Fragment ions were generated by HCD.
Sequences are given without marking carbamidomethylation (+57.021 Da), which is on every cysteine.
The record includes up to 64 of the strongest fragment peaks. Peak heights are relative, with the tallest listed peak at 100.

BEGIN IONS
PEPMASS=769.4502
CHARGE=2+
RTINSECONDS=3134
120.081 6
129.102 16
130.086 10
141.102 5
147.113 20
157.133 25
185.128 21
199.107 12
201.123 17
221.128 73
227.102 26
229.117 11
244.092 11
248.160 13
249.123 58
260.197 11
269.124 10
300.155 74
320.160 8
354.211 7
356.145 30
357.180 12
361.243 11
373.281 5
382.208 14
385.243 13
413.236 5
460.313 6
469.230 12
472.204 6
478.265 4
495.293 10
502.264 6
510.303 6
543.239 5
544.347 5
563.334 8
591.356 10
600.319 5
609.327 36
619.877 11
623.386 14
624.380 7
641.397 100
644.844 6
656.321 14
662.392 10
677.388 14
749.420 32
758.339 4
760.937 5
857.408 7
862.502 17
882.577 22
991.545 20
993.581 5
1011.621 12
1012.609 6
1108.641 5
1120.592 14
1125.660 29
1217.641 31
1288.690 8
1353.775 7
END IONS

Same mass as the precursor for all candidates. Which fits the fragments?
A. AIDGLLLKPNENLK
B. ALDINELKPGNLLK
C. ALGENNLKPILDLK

B

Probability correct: 99%
Annotated peaks: 641.397 (y6) | 300.155 (b3) | 1125.660 (y10) | 157.133 (a2) | 882.577 (y8) | 185.128 (b2) | 147.113 (y1) | 201.123 (int. LD-CO) | 129.102 (y1-H2O) | 677.388 (y12^2) | 656.321 (b6) | 382.208 (int. PGNL) | 385.243 (a4) | 1011.621 (y9) | 357.180 (int. INE) | 229.117 (int. LD) | 244.092 (int. NE) | 619.877 (y11^2) | 260.197 (y2) | 130.086 (y1-NH3) | 269.124 (int. PGN) | 495.293 (int. PGNLL) | 563.334 (y10^2) | 1353.775 (y12) | 472.204 (int. DINE) | 413.236 (b4) | 1108.641 (y10-NH3) | 544.347 (y5) | 760.937 (precursor-NH3^2) | 373.281 (y3)